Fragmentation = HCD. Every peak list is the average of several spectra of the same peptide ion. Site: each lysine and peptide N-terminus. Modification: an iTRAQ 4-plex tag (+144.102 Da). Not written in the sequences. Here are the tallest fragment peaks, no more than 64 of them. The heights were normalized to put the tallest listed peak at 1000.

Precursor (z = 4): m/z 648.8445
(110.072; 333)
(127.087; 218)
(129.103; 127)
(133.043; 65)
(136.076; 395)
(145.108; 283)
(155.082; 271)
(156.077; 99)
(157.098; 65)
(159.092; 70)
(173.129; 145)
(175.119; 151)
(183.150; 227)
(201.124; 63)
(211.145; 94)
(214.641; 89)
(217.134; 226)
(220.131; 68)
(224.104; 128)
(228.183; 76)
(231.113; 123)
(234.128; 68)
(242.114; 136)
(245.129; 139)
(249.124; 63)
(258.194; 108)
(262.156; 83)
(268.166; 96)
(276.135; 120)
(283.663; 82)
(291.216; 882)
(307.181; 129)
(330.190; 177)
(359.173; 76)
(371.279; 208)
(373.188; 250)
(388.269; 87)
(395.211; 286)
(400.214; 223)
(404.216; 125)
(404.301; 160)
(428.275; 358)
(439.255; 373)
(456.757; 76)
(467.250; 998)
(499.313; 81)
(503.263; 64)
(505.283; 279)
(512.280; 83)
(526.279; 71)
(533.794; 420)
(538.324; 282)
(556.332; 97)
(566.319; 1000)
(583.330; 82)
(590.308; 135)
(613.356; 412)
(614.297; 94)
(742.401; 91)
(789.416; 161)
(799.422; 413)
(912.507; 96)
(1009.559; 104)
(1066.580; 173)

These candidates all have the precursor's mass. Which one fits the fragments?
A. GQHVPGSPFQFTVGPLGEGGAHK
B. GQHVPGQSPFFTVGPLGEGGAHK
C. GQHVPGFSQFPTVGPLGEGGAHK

It is A, GQHVPGSPFQFTVGPLGEGGAHK. Matched b and y ions stand at 25 for A, 23 for B and 22 for C.

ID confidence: 99%
Interpreted peaks: 566.319 -> b4, 467.250 -> b3, 291.216 -> y1, 533.794 -> y10^2, 799.422 -> y7, 613.356 -> y5, 439.255 -> a3, 428.275 -> y2, 110.072 -> Imm-H, 395.211 -> b7-H2O^2, 145.108 -> whole tag, 538.324 -> y4-H2O, 505.283 -> y9^2, 155.082 -> PG internal, 373.188 -> PFQ internal, 183.150 -> PL-CO internal, 217.134 -> PF-CO internal, 400.214 -> y7^2, 127.087 -> PG-CO internal, 330.190 -> b2, 1066.580 -> y10, 789.416 -> b7-H2O, 173.129 -> TV-CO internal, 245.129 -> PF internal, 242.114 -> PGS internal, 590.308 -> b10^2, 307.181 -> y5^2, 224.104 -> PGS-H2O internal, 129.103 -> VG-CO internal, 404.216 -> b7^2, 231.113 -> FT-H2O internal, 276.135 -> FQ internal, 1009.559 -> y9, 556.332 -> y4, 268.166 -> GPL internal, 912.507 -> y8, 211.145 -> PL internal, 614.297 -> PGSPFQ internal, 742.401 -> y6, 214.641 -> y2^2, 583.330 -> y11^2, 283.663 -> b4^2, 499.313 -> y3, 456.757 -> y8^2, 526.279 -> b9^2, 234.128 -> b3^2, 157.098 -> VG internal, 201.124 -> TV internal, 249.124 -> FT internal